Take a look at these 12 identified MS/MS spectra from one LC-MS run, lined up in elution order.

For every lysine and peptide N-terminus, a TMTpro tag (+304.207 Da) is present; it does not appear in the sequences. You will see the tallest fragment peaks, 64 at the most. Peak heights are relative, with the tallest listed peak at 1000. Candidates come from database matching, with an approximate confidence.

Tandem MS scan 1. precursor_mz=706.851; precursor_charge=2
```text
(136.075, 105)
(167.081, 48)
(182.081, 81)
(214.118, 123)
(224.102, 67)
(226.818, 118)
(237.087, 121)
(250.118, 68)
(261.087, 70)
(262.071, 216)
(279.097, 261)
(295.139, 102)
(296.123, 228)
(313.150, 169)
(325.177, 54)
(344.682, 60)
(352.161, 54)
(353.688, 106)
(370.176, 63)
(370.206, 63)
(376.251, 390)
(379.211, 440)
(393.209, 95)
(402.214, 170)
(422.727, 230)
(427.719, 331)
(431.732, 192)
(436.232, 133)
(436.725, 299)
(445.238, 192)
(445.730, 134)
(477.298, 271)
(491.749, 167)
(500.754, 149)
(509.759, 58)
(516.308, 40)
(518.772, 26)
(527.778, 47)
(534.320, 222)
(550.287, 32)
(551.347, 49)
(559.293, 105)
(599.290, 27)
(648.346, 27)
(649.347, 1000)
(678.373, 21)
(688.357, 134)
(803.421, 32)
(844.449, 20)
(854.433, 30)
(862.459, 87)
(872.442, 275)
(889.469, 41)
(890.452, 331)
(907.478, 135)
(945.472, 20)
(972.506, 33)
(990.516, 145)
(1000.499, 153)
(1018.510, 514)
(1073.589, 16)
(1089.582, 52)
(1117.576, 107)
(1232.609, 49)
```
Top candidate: ATGDGPSQVNY (0.99)
Modified residues: only the fixed ones
Assignments: y_1 at 182.081, y_2 at 296.123, b_1 at 376.251, b_2 at 477.298, b_3 at 534.320, b_4 at 649.347, b_6 at 803.421, b_7 at 890.452, b_8 at 1018.510, b_9 at 1117.576, y_2-NH3 at 279.097, b_3-H2O at 516.308, b_5-H2O at 688.357, b_7-H2O at 872.442, b_8-H2O at 1000.499, a_7 at 862.459, a_8 at 990.516, a_9 at 1089.582, int. VN at 214.118, int. PSQ-H2O at 295.139, int. PSQ at 313.150, Imm-Y at 136.075

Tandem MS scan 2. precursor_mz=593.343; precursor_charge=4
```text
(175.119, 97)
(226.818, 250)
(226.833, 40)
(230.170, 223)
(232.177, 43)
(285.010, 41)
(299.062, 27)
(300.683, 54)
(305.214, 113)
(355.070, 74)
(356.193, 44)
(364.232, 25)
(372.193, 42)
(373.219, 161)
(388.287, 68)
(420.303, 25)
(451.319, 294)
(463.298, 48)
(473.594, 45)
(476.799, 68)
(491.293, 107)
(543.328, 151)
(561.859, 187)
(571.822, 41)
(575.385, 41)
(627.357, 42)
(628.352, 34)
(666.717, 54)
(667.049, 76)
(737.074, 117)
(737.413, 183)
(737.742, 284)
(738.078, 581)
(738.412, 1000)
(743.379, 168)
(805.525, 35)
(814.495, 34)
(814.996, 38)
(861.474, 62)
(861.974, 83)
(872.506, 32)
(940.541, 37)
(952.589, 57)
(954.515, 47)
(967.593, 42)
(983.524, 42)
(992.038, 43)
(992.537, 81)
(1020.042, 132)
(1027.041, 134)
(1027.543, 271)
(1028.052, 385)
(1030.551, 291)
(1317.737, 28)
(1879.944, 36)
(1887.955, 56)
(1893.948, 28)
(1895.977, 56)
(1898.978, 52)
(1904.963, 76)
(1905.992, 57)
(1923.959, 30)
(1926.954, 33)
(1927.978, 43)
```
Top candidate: WHDNKEFKPTR (0.99)
Modified residues: only the fixed ones
Assignments: y_1 at 175.119, y_3 at 373.219, y_4 at 805.525, y_5 at 952.589, y_5 2+ at 476.799, y_8 2+ at 814.495, y_8 3+ at 543.328, y_10 2+ at 940.541, y_10 3+ at 627.357, b_1 at 491.293, b_2 at 628.352, b_3 at 743.379, b_3 2+ at 372.193, b_6 3+ at 473.594, b_8 3+ at 666.717, y_3-NH3 at 356.193, a_1 at 463.298, cleaved tag at 305.214, b_8 3+ iso1 at 667.049, y_8 2+ iso1 at 814.996

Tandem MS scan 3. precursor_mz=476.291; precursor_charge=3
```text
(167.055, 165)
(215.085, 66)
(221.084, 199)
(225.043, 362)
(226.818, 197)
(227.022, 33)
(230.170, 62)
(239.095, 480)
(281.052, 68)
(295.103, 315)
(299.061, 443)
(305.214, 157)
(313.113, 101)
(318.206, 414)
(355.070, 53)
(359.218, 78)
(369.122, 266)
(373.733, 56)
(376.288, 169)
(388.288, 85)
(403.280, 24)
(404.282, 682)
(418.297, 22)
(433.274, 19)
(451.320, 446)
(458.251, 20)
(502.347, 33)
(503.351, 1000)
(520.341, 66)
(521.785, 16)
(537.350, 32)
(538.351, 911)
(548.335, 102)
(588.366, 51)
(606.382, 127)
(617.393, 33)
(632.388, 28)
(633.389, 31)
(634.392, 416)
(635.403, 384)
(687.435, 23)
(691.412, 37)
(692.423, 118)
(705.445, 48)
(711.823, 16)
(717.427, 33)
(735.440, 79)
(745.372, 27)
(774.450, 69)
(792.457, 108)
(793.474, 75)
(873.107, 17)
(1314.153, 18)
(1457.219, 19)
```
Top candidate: VVMTGPSK (0.99)
Modified residues: only the fixed ones
Assignments: y_1 at 451.320, y_2 at 538.351, y_3 at 635.403, y_3 2+ at 318.206, y_4 at 692.423, y_5 at 793.474, b_1 at 404.282, b_2 at 503.351, b_3 at 634.392, b_4 at 735.440, b_5 at 792.457, y_2-H2O at 520.341, y_3-H2O at 617.393, b_4-H2O at 717.427, b_5-H2O at 774.450, a_1 at 376.288, cleaved tag at 305.214

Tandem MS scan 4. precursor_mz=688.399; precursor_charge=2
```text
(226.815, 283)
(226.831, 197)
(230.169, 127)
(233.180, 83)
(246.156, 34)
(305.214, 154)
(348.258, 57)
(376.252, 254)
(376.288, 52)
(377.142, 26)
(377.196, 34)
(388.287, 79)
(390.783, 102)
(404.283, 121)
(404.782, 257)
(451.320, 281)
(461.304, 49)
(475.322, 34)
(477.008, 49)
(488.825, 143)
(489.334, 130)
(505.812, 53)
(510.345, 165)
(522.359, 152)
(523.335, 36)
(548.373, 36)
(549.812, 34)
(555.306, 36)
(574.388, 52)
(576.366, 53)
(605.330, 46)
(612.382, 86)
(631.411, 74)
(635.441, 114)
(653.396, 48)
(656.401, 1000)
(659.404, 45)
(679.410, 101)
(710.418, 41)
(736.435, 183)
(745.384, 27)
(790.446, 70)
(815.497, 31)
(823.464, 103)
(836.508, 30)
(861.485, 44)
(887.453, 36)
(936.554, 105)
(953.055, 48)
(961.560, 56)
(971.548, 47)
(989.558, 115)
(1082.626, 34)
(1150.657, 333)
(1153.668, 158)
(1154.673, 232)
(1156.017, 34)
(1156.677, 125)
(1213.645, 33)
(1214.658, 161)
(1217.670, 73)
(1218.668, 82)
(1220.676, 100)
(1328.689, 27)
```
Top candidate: ALSM[Oxidation]MAK (0.85) or something unlisted (0.15)
Modified residues: oxidation on M4
Assignments: y_1 at 451.320, y_2 at 522.359, y_3 at 653.396, y_5 at 887.453, b_1 at 376.252, b_2 at 489.334, b_3 at 576.366, y_4-CH4SO at 736.435, y_5-CH4SO at 823.464, y_6-CH4SO at 936.554, b_4-CH4SO at 659.404, b_5-CH4SO at 790.446, b_6-CH4SO at 861.485, a_1 at 348.258, a_3 at 548.373, precursor-CH4SO 2+ at 656.401, cleaved tag at 305.214

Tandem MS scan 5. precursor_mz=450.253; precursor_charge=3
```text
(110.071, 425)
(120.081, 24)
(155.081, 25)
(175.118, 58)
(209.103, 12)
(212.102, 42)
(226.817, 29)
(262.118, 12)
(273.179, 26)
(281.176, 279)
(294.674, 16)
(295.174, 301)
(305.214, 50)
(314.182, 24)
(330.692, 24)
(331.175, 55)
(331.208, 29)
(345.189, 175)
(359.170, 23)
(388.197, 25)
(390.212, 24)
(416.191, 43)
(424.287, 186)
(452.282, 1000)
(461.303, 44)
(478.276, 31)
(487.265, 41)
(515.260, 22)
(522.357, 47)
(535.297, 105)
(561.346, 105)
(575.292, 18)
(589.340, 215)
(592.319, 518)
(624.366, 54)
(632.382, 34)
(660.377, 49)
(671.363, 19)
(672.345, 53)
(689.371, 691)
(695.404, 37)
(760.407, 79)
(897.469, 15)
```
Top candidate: FHAPGGFGVR (0.99)
Modified residues: only the fixed ones
Assignments: y_1 at 175.118, y_3 at 331.208, y_4 at 478.276, y_5 at 535.297, y_6 at 592.319, y_7 at 689.371, y_7 2+ at 345.189, y_8 at 760.407, y_9 at 897.469, b_1 at 452.282, b_2 at 589.340, b_2 2+ at 295.174, b_3 at 660.377, b_3 2+ at 330.692, y_3-NH3 at 314.182, y_6-NH3 at 575.292, y_7-NH3 at 672.345, a_1 at 424.287, a_2 at 561.346, a_3 at 632.382, int. PG at 155.081, int. HA at 209.103, int. PGG at 212.102, int. GGF at 262.118, int. PGGF at 359.170, int. PGGFG at 416.191, int. PGGFGV at 515.260, Imm-H at 110.071, Imm-F at 120.081, cleaved tag at 305.214

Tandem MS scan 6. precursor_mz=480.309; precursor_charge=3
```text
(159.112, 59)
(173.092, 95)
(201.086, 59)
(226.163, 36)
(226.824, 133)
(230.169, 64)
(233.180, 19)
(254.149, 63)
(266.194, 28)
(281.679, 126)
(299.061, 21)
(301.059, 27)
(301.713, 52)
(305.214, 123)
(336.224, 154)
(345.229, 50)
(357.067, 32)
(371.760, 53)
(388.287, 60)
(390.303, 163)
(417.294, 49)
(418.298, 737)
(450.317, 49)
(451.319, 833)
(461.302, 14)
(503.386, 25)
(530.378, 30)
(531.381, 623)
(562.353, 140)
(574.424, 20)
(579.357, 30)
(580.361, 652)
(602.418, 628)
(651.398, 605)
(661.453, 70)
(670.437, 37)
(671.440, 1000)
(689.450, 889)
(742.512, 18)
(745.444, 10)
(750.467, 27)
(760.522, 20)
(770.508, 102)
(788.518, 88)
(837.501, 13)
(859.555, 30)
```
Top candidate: IIASVAEK (0.99)
Modified residues: only the fixed ones
Assignments: y_1 at 451.319, y_1 2+ at 226.163, y_2 at 580.361, y_3 at 651.398, y_4 at 750.467, y_5 at 837.501, b_1 at 418.298, b_2 at 531.381, b_3 at 602.418, b_4 at 689.450, b_5 at 788.518, b_6 at 859.555, y_2-H2O at 562.353, y_2-H2O 2+ at 281.679, b_4-H2O at 671.440, b_5-H2O at 770.508, a_1 at 390.303, a_2 at 503.386, a_3 at 574.424, a_4 at 661.453, a_5 at 760.522, int. AE-CO at 173.092, int. AE at 201.086, cleaved tag at 305.214

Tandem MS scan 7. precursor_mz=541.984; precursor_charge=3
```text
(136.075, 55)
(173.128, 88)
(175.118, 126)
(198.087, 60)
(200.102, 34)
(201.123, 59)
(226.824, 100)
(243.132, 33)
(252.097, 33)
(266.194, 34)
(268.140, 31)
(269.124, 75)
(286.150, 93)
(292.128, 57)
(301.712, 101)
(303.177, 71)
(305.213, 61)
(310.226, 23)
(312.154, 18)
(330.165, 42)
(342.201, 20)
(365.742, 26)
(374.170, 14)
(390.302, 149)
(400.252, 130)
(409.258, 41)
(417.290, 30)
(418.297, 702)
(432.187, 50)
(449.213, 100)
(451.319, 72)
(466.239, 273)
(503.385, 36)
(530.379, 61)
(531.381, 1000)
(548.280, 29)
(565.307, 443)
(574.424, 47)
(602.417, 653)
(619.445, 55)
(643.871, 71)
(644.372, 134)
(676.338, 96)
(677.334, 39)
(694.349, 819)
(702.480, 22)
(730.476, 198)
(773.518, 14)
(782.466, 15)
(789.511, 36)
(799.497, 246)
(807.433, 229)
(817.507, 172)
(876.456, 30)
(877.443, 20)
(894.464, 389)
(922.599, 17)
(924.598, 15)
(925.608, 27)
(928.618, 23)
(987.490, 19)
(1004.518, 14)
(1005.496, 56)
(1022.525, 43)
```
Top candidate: ILAQSIEVYQR (0.99)
Modified residues: only the fixed ones
Assignments: y_1 at 175.118, y_2 at 303.177, y_3 at 466.239, y_4 at 565.307, y_5 at 694.349, y_6 at 807.433, y_7 at 894.464, y_8 at 1022.525, b_1 at 418.297, b_2 at 531.381, b_3 at 602.417, b_4 at 730.476, b_5 at 817.507, y_2-NH3 at 286.150, y_3-NH3 at 449.213, y_4-NH3 at 548.280, y_5-H2O at 676.338, y_7-H2O at 876.456, y_7-NH3 at 877.443, y_8-H2O at 1004.518, y_8-NH3 at 1005.496, b_5-H2O at 799.497, a_1 at 390.302, a_2 at 503.385, a_3 at 574.424, a_4 at 702.480, a_5 at 789.511, int. SI-CO at 173.128, int. AQ at 200.102, int. SI at 201.123, int. IE at 243.132, int. YQ at 292.128, int. SIE-H2O at 312.154, int. SIE at 330.165, int. IEV at 342.201, Imm-Y at 136.075, cleaved tag at 305.213

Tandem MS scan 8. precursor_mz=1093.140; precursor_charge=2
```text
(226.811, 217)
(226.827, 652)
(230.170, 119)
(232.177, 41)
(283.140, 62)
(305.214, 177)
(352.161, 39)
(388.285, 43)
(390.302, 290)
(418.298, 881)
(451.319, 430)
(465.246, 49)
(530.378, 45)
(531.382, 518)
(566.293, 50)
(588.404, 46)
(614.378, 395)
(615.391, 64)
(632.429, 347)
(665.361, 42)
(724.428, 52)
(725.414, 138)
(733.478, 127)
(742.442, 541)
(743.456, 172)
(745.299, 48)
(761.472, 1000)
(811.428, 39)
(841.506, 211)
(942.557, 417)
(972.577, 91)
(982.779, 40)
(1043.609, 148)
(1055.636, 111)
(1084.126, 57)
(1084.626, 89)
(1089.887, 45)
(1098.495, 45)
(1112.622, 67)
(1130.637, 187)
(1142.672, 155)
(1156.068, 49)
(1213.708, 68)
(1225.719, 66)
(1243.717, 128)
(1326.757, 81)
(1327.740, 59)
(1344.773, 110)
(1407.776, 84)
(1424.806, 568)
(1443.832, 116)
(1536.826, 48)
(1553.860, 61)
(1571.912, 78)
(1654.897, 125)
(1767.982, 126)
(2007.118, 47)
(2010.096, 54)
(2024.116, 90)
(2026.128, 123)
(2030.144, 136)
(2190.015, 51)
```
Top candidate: ILTEPNASITVQYK (0.99)
Modified residues: only the fixed ones
Assignments: y_1 at 451.319, y_2 at 614.378, y_3 at 742.442, y_4 at 841.506, y_5 at 942.557, y_6 at 1055.636, y_7 at 1142.672, y_8 at 1213.708, y_9 at 1327.740, y_10 at 1424.806, y_11 at 1553.860, y_12 at 1654.897, y_13 at 1767.982, b_1 at 418.298, b_2 at 531.382, b_3 at 632.429, b_4 at 761.472, b_6 at 972.577, b_7 at 1043.609, b_8 at 1130.637, b_9 at 1243.717, b_10 at 1344.773, b_11 at 1443.832, b_12 at 1571.912, y_3-H2O at 724.428, y_3-NH3 at 725.414, y_10-NH3 at 1407.776, y_11-NH3 at 1536.826, b_4-H2O at 743.456, b_8-H2O at 1112.622, b_9-H2O at 1225.719, b_10-H2O at 1326.757, a_1 at 390.302, a_4 at 733.478, precursor-H2O 2+ at 1084.126, precursor-NH3 2+ at 1084.626, int. PNA at 283.140, cleaved tag at 305.214

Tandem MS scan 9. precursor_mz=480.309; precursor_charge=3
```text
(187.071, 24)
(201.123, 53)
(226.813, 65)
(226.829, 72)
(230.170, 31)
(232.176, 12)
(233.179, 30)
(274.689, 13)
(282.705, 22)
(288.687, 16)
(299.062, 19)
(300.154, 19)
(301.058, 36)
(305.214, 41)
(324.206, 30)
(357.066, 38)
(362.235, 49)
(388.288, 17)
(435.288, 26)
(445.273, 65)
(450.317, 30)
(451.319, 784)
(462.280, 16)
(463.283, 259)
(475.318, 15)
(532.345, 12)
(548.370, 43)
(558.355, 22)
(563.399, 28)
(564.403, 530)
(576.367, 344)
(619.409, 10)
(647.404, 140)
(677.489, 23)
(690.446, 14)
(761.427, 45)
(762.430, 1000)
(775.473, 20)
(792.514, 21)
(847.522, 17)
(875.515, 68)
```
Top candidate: GTLADILK (0.99)
Modified residues: only the fixed ones
Assignments: y_1 at 451.319, y_2 at 564.403, y_2 2+ at 282.705, y_3 at 677.489, y_4 at 792.514, b_1 at 362.235, b_2 at 463.283, b_3 at 576.367, b_4 at 647.404, b_5 at 762.430, b_6 at 875.515, b_2-H2O at 445.273, b_3-H2O at 558.355, a_2 at 435.288, a_3 at 548.370, a_4 at 619.409, a_6 at 847.522, int. AD at 187.071, int. LAD at 300.154, cleaved tag at 305.214

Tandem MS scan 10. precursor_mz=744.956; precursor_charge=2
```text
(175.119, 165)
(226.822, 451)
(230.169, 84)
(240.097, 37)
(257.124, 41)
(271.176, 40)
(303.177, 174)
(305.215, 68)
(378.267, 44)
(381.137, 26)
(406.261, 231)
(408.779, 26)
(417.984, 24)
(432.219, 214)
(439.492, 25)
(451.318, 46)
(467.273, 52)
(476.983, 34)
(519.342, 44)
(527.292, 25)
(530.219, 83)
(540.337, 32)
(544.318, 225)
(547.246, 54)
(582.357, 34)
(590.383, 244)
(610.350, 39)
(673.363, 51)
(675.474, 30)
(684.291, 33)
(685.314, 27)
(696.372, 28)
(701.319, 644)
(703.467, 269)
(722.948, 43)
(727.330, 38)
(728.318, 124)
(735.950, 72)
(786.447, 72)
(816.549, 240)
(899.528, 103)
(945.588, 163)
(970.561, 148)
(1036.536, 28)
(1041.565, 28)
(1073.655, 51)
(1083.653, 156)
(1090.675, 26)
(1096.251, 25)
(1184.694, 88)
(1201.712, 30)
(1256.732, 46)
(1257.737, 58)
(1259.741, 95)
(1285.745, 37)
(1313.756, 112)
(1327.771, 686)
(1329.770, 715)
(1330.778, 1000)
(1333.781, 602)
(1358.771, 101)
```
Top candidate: TLALLEQQLR (0.99)
Modified residues: only the fixed ones
Assignments: y_1 at 175.119, y_4 at 544.318, y_5 at 673.363, y_6 at 786.447, y_7 at 899.528, y_8 at 970.561, y_9 at 1083.653, b_1 at 406.261, b_2 at 519.342, b_3 at 590.383, b_4 at 703.467, b_5 at 816.549, b_6 at 945.588, b_7 at 1073.655, b_8 at 1201.712, y_2-NH3 at 271.176, y_4-NH3 at 527.292, b_8-NH3 at 1184.694, a_1 at 378.267, a_4 at 675.474, precursor-H2O 2+ at 735.950, cleaved tag at 305.215

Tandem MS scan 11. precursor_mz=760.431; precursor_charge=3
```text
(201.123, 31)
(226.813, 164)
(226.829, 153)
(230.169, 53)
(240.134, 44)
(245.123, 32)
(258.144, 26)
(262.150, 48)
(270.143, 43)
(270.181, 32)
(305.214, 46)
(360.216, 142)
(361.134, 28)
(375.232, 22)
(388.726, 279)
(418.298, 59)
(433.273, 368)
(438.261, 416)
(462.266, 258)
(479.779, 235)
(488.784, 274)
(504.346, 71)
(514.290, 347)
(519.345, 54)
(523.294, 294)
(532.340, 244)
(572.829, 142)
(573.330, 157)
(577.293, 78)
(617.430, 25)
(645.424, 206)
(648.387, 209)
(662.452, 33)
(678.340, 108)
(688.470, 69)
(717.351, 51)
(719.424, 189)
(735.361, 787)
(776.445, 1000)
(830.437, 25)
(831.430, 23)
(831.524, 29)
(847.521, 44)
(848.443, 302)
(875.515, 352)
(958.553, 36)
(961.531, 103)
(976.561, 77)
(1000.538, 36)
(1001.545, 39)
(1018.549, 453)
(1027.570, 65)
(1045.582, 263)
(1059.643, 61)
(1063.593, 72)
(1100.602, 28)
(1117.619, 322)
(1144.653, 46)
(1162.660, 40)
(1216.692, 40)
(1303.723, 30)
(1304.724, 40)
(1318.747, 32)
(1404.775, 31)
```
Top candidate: LTEAGVTSVVGLLGTDSISR (0.99)
Modified residues: only the fixed ones
Assignments: y_2 at 262.150, y_3 at 375.232, y_4 at 462.266, y_5 at 577.293, y_6 at 678.340, y_7 at 735.361, y_8 at 848.443, y_9 at 961.531, y_10 at 1018.549, y_11 at 1117.619, y_12 at 1216.692, y_13 at 1303.723, y_14 at 1404.775, b_1 at 418.298, b_2 at 519.345, b_3 at 648.387, b_4 at 719.424, b_5 at 776.445, b_6 at 875.515, b_7 at 976.561, b_8 at 1063.593, b_9 at 1162.660, b_11 at 1318.747, y_2-NH3 at 245.123, y_7-H2O at 717.351, y_8-H2O at 830.437, y_10-H2O at 1000.538, y_11-NH3 at 1100.602, b_7-H2O at 958.553, b_8-H2O at 1045.582, b_9-H2O at 1144.653, a_6 at 847.521, int. VT at 201.123, int. GVT-H2O at 240.134, int. GVT at 258.144, int. VGL at 270.181, int. GTDS at 361.134, cleaved tag at 305.214, y_10-H2O iso1 at 1001.545, y_13 iso1 at 1304.724

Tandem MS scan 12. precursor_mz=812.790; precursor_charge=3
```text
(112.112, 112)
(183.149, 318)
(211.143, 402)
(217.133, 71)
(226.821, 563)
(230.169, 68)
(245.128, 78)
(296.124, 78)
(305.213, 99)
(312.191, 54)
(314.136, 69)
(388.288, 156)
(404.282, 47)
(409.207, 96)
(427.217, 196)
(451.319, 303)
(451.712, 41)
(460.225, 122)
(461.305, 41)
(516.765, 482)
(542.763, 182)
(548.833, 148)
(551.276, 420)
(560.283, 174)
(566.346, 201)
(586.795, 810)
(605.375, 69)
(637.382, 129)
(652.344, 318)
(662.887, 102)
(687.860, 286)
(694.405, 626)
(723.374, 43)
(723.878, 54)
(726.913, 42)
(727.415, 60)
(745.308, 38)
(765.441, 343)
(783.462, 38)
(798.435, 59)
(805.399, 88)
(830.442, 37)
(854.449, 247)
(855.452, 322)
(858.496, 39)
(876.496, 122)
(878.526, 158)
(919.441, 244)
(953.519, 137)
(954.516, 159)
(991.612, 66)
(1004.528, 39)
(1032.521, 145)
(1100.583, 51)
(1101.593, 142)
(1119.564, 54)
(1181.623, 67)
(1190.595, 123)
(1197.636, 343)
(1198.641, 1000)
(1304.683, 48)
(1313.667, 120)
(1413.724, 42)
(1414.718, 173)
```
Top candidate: VGDNDNLSALAAILAGADK (0.99)
Modified residues: only the fixed ones
Assignments: y_1 at 451.319, y_2 at 566.346, y_3 at 637.382, y_4 at 694.405, y_5 at 765.441, y_6 at 878.526, y_7 at 991.612, b_1 at 404.282, b_2 at 461.305, b_5 at 805.399, b_6 at 919.441, b_7 at 1032.521, b_8 at 1119.564, b_9 at 1190.595, a_7 at 1004.528, cleaved tag at 305.213

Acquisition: The digesting enzyme was trypsin. Acquisition was done on Orbitrap Fusion Lumos.